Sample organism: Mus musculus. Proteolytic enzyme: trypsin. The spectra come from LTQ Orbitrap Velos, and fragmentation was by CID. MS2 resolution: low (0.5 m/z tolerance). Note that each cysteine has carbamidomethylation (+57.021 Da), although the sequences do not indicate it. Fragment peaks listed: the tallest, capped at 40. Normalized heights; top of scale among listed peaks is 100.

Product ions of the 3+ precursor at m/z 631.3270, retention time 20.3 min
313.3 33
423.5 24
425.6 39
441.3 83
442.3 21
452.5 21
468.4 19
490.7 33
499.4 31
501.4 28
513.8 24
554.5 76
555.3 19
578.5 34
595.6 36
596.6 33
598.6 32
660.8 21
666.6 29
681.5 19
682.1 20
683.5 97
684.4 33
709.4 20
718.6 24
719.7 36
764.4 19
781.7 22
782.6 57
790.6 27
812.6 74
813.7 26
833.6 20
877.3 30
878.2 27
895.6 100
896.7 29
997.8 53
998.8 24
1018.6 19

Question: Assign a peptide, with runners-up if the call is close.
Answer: {"K[+8.0142]LSDDNTIGQEEIQQR[+10.0083]": "confident"}

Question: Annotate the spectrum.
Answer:
m/z 313.3: y2
m/z 441.3: y3
m/z 442.3: y3 iso1
m/z 499.4: y8^2
m/z 554.5: y4
m/z 555.3: y4 iso1
m/z 666.6: y5-17
m/z 681.5: b6
m/z 683.5: y5
m/z 684.4: y5 iso1
m/z 781.7: b14-18^2
m/z 782.6: b7
m/z 790.6: b14^2
m/z 812.6: y6
m/z 813.7: y6 iso1
m/z 895.6: b8
m/z 896.7: b8 iso1

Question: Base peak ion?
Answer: m/z 895.6, ion b8, the first 8 residues (KLSDDNTI), charge 1+.